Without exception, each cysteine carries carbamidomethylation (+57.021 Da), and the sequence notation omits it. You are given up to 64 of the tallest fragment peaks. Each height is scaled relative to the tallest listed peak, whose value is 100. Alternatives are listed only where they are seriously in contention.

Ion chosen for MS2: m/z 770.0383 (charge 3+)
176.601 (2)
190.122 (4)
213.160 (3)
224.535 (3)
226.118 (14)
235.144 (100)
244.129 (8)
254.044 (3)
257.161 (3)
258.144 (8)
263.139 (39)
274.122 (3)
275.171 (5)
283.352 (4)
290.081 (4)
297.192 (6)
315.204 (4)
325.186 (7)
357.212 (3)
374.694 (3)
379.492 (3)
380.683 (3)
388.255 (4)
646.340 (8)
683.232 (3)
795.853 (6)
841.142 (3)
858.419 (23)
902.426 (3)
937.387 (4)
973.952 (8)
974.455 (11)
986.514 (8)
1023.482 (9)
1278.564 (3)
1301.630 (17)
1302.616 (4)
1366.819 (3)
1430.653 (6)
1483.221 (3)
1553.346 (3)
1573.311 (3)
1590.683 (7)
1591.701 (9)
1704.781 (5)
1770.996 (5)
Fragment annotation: 275.171 (y2 +QK), 388.255 (y3 +L), 646.340 (y5 +EE), 858.419 (y7 +PD), 986.514 (y8 +K), 1301.630 (y11 +GEE), 1430.653 (y12 +E), 1590.683 (y13 +C), 795.853 (y13++), 973.952 (y17++), 1023.482 (y18++ +V), 263.139 (b2 +YV), 257.161 (y2-H2O), 258.144 (y2-NH3), 235.144 (a2), 213.160 (int. VL), 226.118 (int. VGS-H2O), 244.129 (int. VGS), 274.122 (int. LC), 290.081 (int. CE), 357.212 (int. GSVL), 974.455 (y17++ M+1)
Potential peptides:
1. YVVGSVLCEGEEKPDEELQK	0.99
Elemental formula: C99H158N24O37S
Precursor mass error: -0.4 ppm
Cleavages seen: 10 of 19
Protein match: Testis expressed 264, ER-phagy receptor a (tex264a, A0A8C4HLT4)
Species: Dicentrarchus labrax
Neutral mass: 2307.093 Da
Order not shown by the fragments: Y1-V2, G4-L7, G10-E12, P14-D15, Q19-K20

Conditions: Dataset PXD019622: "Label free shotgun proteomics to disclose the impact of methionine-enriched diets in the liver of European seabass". Species sampled: Dicentrarchus labrax. Experimental condition: material: liver; time: 85 days of feeding. The peptides result from digestion with trypsin. MS instrument: Q Exactive.